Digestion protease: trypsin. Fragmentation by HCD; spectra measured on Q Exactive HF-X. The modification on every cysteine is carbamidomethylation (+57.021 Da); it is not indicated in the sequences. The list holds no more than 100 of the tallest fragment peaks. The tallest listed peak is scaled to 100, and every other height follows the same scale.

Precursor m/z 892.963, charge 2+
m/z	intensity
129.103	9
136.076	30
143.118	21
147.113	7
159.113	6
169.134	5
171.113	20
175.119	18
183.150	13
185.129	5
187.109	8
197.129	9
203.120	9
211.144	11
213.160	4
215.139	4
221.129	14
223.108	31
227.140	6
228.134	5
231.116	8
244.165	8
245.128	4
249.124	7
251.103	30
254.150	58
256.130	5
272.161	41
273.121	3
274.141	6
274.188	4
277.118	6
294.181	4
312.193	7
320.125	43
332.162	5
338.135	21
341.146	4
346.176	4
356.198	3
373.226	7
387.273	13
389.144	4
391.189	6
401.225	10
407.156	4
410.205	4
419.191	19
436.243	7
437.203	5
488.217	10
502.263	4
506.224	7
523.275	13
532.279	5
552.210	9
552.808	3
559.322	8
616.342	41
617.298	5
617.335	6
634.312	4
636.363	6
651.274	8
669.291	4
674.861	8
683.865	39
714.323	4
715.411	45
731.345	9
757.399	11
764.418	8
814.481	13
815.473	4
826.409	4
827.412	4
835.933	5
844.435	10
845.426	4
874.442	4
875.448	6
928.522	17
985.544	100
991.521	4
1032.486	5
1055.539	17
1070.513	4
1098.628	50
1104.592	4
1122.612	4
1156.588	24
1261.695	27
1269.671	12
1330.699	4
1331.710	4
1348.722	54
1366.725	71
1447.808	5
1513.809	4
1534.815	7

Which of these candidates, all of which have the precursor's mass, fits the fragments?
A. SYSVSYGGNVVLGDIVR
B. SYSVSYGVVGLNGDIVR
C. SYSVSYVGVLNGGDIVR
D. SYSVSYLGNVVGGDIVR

SYSVSYLGNVVGGDIVR, option D. Matched b and y ions per candidate: 13 for A, 13 for B, 15 for C and 18 for D.

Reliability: 0.99
Peak assignments:
- imm. Y, 136.076
- internal LG-CO, 143.118
- internal SV-CO, 159.113
- internal LG, 171.113
- y1, 175.119
- internal SV, 187.109
- internal IV, 213.160
- a2, 223.108
- b2, 251.103
- internal SVS-H2O, 256.130
- internal SVS, 274.141
- y2, 274.188
- b3-H2O, 320.125
- b3, 338.135
- y3, 387.273
- b4-H2O, 419.191
- b4, 437.203
- b5-H2O, 506.224
- y5, 559.322
- y6, 616.342
- b6-H2O, 669.291
- y13^2+, 674.861
- y7, 715.411
- y8, 814.481
- y9, 928.522
- y10, 985.544
- b10, 1070.513
- y11, 1098.628
- y12, 1261.695
- y13, 1348.722
- y15, 1534.815